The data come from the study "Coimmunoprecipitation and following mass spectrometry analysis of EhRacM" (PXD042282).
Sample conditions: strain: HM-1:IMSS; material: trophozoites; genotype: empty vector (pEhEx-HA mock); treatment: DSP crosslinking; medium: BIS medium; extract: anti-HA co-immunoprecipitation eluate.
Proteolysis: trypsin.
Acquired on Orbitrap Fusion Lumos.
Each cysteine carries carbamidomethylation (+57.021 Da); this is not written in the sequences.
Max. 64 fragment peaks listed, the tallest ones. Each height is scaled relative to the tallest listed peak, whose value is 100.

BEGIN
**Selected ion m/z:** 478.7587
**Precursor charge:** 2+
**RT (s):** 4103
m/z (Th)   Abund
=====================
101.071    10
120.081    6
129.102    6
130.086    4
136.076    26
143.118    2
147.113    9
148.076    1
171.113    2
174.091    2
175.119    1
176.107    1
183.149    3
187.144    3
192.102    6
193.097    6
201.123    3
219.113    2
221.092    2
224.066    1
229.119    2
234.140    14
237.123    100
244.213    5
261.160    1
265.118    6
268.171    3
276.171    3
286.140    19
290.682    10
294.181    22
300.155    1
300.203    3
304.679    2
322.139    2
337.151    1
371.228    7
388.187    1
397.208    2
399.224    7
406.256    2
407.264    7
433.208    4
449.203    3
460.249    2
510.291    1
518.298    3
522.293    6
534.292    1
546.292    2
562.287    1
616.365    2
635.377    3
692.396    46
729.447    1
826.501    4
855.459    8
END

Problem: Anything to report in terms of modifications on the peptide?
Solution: Modifications to report: none.

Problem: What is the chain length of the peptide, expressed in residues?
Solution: 8 residues.

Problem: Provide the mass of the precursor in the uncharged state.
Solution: Multiplying (m/z − 1.00728) by 2 gives a neutral mass of 955.503 Da.

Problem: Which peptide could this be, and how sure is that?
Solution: {"TYGLDIFK": 0.99}

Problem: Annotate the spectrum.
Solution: 147.113 y1 +K, 294.181 y2 +F, 407.264 y3 +I, 522.293 y4 +D, 635.377 y5 +L, 692.396 y6 +G, 855.459 y7 +Y, 265.118 b2 +TY, 322.139 b3 +G, 129.102 y1-H2O, 130.086 y1-NH3, 276.171 y2-H2O, 237.123 a2, 143.118 int. GL-CO, 171.113 int. GL, 193.097 int. YG-CO, 201.123 int. LD-CO, 221.092 int. YG, 229.119 int. LD, 261.160 int. IF, 286.140 int. GLD, 399.224 int. GLDI, 449.203 int. YGLD, 120.081 F immonium, 136.076 Y immonium

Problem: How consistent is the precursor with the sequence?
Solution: Calculation gives m/z 478.7580, hence an error of +1.4 ppm.

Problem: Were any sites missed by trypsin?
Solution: No.